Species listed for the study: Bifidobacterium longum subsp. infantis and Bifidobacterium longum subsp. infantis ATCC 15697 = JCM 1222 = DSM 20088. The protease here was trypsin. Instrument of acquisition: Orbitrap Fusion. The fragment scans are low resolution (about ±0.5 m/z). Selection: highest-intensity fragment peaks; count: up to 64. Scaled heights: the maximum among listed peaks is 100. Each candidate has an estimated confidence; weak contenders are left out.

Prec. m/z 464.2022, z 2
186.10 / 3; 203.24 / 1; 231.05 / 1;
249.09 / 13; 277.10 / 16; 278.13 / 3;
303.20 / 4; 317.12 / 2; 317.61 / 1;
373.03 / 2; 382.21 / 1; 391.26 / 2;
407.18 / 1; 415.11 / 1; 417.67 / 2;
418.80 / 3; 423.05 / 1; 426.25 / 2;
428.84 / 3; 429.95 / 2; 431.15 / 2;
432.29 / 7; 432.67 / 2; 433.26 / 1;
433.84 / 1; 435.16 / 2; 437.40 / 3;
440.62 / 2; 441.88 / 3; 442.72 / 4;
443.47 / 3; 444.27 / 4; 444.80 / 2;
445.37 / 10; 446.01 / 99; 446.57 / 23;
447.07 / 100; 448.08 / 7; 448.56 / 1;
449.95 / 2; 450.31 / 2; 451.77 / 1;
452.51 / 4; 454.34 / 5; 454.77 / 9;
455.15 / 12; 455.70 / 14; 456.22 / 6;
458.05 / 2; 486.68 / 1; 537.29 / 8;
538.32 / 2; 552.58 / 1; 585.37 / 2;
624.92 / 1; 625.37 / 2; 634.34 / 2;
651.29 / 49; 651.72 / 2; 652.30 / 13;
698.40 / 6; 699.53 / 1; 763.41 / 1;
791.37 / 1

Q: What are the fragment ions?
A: 303.20 = y2+ +QR; 450.31 = y3+ +M(ox); 537.29 = y4+ +S; 651.29 = y5+ +N; 277.10 = b2+ +FE; 432.29 = y3-H2O+; 634.34 = y5-NH3+; 249.09 = a2+; 455.15 = precursor-H2O++; 538.32 = y4+ M+1

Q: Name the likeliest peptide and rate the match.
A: FENSM(ox)QR [probable, 95%]